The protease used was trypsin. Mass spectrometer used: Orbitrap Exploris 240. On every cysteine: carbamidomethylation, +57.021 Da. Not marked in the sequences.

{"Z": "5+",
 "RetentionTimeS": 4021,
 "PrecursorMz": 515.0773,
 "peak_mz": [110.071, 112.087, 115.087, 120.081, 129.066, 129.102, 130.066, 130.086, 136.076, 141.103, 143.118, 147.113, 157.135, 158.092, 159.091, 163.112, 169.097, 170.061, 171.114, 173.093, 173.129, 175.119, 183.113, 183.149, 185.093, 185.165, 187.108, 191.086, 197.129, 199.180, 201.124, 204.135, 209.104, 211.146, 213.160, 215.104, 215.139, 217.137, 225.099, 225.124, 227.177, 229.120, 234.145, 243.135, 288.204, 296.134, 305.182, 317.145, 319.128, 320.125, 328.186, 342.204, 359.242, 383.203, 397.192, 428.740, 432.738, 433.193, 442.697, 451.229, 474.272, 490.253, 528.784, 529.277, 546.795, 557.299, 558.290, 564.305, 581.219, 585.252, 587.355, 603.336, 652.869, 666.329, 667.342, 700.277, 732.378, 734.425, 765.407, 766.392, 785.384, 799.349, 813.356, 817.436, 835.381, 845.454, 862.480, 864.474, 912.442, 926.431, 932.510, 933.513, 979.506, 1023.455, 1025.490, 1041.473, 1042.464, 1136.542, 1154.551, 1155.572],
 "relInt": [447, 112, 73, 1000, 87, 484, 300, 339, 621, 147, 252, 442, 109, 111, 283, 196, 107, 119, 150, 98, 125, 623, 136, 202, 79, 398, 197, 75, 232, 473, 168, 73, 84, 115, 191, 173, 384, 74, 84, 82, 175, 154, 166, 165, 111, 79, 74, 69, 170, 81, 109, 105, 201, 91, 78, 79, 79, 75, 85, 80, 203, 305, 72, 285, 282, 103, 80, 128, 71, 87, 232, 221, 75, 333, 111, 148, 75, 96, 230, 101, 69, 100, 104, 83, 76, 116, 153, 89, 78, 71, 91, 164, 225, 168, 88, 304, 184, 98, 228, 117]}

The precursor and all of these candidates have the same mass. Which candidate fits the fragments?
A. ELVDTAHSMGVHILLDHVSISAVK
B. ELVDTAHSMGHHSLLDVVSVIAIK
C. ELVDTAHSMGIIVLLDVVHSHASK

Choose C, ELVDTAHSMGIIVLLDVVHSHASK. Matches (b and y ions) = 4 for A, 4 for B and 18 for C.

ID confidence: 0.99
Peaks accounted for: 129.102 (y1-H2O+), 110.071 (H immonium), 147.113 (y1+), 215.139 (a2+), 130.086 (y1-NH3+), 666.329 (y6+), 490.253 (y9++), 1041.473 (b10+), 529.277 (y5+), 546.795 (y10++), 765.407 (y7+), 1154.551 (b11+), 979.506 (y9+), 603.336 (y11++), 1023.455 (b10-H2O+), 234.145 (y2+), 243.135 (b2+), 845.454 (b16-H2O++), 328.186 (internal-LVD), 342.204 (b3+), 1136.542 (b11-H2O+), 383.203 (y7++), 864.474 (y8+), 225.124 (b2-H2O+), 451.229 (internal-DVVH), 296.134 (internal-AHS), 432.738 (y8++), 835.381 (b8-H2O+), 433.193 (internal-HSHA), 652.869 (y12++), 305.182 (y3+)